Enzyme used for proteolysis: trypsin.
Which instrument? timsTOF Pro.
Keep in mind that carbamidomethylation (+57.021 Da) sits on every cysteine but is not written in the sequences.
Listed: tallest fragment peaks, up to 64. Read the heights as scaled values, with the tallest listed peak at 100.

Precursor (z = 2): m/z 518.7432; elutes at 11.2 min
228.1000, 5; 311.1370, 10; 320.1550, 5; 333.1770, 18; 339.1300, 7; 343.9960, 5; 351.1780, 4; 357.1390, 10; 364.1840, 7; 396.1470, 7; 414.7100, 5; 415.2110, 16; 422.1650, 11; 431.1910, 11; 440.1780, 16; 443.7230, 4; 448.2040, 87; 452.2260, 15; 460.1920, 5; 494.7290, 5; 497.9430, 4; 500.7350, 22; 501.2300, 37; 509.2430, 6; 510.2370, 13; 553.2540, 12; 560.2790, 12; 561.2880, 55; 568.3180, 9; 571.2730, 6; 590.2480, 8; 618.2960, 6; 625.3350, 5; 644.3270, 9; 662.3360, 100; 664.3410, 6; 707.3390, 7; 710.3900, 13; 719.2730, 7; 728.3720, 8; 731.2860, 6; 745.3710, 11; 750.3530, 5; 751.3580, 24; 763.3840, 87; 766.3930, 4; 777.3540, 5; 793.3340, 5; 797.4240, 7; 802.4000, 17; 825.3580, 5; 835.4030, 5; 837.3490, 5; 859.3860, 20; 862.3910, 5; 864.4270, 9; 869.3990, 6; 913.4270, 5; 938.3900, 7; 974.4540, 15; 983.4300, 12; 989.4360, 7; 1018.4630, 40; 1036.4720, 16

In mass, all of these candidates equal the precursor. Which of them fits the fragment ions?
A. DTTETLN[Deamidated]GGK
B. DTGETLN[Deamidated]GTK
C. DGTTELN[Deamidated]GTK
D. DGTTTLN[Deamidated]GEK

DGTTTLN[Deamidated]GEK (D). The matched b and y ions number 0 for A, 1 for B, 3 for C and 6 for D.

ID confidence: very high
Fragment assignments:
  333.18 y3+
  357.14 b4-H2O+
  448.20 y4+
  452.23 y9-H2O++
  561.29 y5+
  571.27 b6-H2O+
  644.33 y6-H2O+
  662.34 y6+
  745.37 y7-H2O+
  763.38 y7+
  864.43 y8+